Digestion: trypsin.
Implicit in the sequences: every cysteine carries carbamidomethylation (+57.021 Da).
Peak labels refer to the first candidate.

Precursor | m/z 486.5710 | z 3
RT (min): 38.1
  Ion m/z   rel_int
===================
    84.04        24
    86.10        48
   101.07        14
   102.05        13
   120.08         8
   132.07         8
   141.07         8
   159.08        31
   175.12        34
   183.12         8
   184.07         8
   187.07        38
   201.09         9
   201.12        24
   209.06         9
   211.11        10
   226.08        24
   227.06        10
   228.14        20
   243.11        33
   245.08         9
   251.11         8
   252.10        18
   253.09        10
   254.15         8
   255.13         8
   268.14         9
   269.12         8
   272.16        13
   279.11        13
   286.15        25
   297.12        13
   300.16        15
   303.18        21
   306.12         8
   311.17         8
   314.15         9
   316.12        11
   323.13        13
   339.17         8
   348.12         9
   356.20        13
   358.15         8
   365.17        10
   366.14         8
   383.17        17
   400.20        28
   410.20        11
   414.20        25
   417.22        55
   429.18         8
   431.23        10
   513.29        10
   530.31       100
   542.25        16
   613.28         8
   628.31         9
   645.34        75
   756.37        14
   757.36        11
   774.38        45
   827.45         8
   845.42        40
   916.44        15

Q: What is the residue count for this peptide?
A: Number of residues: 13.

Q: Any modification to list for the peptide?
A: No, none.

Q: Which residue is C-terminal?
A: Arginine, symbol R.

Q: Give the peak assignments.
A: 175.12: y1+ +R, 303.18: y2+ +Q, 417.22: y3+ +N, 530.31: y4+ +L, 645.34: y5+ +D, 774.38: y6+ +E, 845.42: y7+ +A, 916.44: y8+ +A, 187.07: b2+ +DA, 300.16: b3+ +L, 414.20: b4+ +N, 542.25: b5+ +Q, 613.28: b6+ +A, 286.15: y2-NH3+, 400.20: y3-NH3+, 513.29: y4-NH3+, 628.31: y5-NH3+, 756.37: y6-H2O+, 757.36: y6-NH3+, 159.08: a2+, 272.16: a3+, 201.09: internal AE, 227.06: internal ED-H2O, 228.14: internal LN, 243.11: internal NQ, 245.08: internal ED, 314.15: internal NQA, 356.20: internal LNQ, 84.04: imm E-H2O, 86.10: imm L/I, 101.07: imm Q, 102.05: imm E

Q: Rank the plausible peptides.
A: DALNQAAEDLNQR
Probability correct: 0.99
Also possible: none close

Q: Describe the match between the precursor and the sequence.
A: From the calculated m/z, 486.5708, an error of +0.4 ppm follows.

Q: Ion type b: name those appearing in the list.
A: b2, b3, b4, b5 and b6.